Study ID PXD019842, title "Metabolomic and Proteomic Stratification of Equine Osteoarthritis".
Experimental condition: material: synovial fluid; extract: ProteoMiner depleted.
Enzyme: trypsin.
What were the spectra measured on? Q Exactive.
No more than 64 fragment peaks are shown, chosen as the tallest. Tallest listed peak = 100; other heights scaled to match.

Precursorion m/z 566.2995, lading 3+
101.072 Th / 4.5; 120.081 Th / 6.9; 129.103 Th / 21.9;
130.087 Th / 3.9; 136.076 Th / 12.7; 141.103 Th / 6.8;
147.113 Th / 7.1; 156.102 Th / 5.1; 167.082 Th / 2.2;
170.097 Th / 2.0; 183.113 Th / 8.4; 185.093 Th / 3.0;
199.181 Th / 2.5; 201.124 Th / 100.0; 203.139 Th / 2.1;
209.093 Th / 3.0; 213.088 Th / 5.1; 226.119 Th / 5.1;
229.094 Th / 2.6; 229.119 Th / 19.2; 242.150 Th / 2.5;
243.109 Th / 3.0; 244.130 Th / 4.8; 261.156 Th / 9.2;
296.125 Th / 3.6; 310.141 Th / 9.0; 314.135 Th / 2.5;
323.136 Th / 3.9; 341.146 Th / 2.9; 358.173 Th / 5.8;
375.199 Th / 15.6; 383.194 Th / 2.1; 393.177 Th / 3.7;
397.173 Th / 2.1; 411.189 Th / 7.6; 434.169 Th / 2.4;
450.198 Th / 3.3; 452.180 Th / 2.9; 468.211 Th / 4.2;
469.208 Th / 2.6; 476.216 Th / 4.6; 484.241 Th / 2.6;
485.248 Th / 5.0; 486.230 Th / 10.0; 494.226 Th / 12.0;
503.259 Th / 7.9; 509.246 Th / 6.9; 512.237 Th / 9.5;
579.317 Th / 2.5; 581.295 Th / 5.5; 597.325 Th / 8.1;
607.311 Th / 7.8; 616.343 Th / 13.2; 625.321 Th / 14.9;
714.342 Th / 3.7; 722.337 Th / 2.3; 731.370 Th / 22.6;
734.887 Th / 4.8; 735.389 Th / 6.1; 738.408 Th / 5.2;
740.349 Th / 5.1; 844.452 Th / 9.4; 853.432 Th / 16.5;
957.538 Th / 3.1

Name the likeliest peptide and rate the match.
DLPPDTTLLDLQNNK, confident, 99%

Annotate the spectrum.
101.07 Q immonium, 129.10 y1-H2O, 130.09 y1-NH3, 147.11 y1, 185.09 int PD-CO, 201.12 a2, 213.09 int PD, 229.09 int NN, 229.12 b2, 242.15 int LQ, 243.11 int QN, 244.13 y2-NH3, 261.16 y2, 296.13 int PDT-H2O, 310.14 int PPD, 314.14 int PDT, 358.17 y3-NH3, 375.20 y3, 411.19 int PPDT, 485.25 y4-H2O, 486.23 y4-NH3, 503.26 y4, 512.24 int PPDTT, 616.34 y5, 625.32 int PPDTTL, 714.34 y6-NH3, 722.34 b7-H2O, 731.37 y6, 734.89 y13 2+, 735.39 y13 2+ M+1, 740.35 b7, 844.45 y7, 853.43 b8, 957.54 y8

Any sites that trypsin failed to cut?
None present.

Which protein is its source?
Decorin (DCN, O46542), residues 79 to 93.

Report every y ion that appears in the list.
y1, y2, y3, y4, y5, y6, y7, y8 and y13.